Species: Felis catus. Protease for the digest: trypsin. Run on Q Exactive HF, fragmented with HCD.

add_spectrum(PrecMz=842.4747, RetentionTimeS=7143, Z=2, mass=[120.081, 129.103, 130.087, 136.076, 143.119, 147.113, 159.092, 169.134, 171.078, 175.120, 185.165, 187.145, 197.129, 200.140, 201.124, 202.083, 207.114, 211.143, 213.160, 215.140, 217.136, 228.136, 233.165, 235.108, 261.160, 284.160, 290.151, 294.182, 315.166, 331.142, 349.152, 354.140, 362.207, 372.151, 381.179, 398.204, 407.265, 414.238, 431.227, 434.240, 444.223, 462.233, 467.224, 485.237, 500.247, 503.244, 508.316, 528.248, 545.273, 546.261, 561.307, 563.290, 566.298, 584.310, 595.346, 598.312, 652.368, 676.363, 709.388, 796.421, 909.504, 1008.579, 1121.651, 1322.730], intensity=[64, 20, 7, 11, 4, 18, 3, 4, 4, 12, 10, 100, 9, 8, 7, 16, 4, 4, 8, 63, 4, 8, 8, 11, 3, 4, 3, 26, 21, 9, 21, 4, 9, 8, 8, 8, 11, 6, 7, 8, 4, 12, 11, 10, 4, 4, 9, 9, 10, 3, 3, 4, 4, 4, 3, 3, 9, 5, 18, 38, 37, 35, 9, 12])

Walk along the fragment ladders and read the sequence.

The neutral mass calculated from the precursor m/z 842.4747 and charge 2+ is 1682.935 Da.

y ladder from the C-terminus, baseline water + proton = 19.018:
y1 147.113: +128.095 = K
y2 294.182: +147.069 = F
y3 407.265: +113.083 = L/I
y4 508.316: +101.051 = T
y5 595.346: +87.030 = S
y6 652.368: +57.022 = G
y7 709.388: +57.020 = G
y8 796.421: +87.033 = S
y9 909.504: +113.083 = L/I
y10 1008.579: +99.075 = V
y11 1121.651: +113.072 = L/I
y13 1322.730: +201.079 = tentatively N + S, order unknown
Step from the final y ion to the whole peptide (MH+): 361.21 = an open gap

b-ion series, N-terminus onward, starting at 1.007 (a proton):
b2 215.140: +214.133 = tentatively L/I + T, order unknown
b3 362.207: +147.067 = F
b5 563.290: +201.083 = tentatively N + S, order unknown
b6 676.363: +113.073 = L/I

That gives {214.133}F{201.083}LVLSGGSTLFK; these steps do not settle the rest. L stands for leucine or isoleucine, which have the same mass.

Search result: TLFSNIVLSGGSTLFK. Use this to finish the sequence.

214.133 = TL (calculated 214.132)
201.083 = SN (calculated 201.075)
The peptide's calculated mass is 1682.924 Da.

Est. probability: 99%
Labelled peaks:
m/z 187.145: a2
m/z 120.081: F immonium
m/z 215.140: b2
m/z 796.421: y8
m/z 909.504: y9
m/z 1008.579: y10
m/z 294.182: y2
m/z 349.152: int. FSN
m/z 315.166: int. SNI
m/z 129.103: y1-H2O
m/z 709.388: y7
m/z 147.113: y1
m/z 202.083: int. SN
m/z 462.233: int. LFSN
m/z 1322.730: y13
m/z 235.108: int. FS
m/z 407.265: y3
m/z 545.273: b5-H2O
m/z 185.165: int. IV-CO
m/z 1121.651: y11
m/z 652.368: y6
m/z 331.142: int. FSN-H2O
m/z 508.316: y4
m/z 197.129: b2-H2O
m/z 362.207: b3
m/z 228.136: int. NI
m/z 233.165: int. LF-CO
m/z 213.160: int. IV
m/z 200.140: int. NI-CO
m/z 201.124: int. LS
m/z 431.227: b4-H2O
m/z 130.087: y1-NH3
m/z 414.238: int. SNIV
m/z 676.363: b6
m/z 563.290: b5
m/z 207.114: int. FS-CO
m/z 595.346: y5
m/z 546.261: b5-NH3
m/z 261.160: int. LF